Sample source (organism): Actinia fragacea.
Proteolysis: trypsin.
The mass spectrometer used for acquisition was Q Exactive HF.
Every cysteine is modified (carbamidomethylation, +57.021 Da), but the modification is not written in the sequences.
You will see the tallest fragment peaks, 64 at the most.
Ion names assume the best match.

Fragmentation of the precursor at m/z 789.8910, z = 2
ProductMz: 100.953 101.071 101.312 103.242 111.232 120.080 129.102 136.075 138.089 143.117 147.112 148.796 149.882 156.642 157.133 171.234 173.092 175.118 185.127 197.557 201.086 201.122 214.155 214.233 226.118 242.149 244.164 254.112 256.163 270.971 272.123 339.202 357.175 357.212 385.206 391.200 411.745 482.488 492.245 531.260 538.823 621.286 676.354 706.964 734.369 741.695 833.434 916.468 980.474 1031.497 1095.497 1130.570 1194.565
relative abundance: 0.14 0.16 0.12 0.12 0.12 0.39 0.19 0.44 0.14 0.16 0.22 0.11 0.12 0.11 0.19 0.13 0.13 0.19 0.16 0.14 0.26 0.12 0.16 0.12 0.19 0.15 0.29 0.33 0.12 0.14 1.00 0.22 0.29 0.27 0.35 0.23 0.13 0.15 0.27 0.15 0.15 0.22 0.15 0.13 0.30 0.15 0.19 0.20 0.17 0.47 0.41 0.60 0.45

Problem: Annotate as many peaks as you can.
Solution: 147.112 [y1 +K], 244.164 [y2 +P], 391.200 [y3 +M(+15.99)], 492.245 [y4 +T], 621.286 [y5 +E], 734.369 [y6 +L], 833.434 [y7 +V], 980.474 [y8 +M(+15.99)], 1095.497 [y9 +D], 1194.565 [y10 +V], 201.086 [b2 +EA], 272.123 [b3 +A], 385.206 [b4 +I], 129.102 [y1-H2O], 1031.497 [y9-CH4SO], 1130.570 [y10-CH4SO], 254.112 [b3-H2O], 173.092 [a2], 357.212 [a4], 256.163 [int. AAI]

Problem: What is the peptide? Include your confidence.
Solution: EAAIVDM(+15.99)VLETM(+15.99)PK (99%)

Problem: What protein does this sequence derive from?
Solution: Flotillin-1-like (LOC116308665, A0A6P8JF55, Actinia tenebrosa), residues 352 to 365.

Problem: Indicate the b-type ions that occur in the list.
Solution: b2, b3 and b4.

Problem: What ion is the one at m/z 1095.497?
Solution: Ion y9 is the peak at m/z 1095.497: the last 9 residues (DMVLETMPK), charge 1+.

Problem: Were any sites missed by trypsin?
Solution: Count: 0.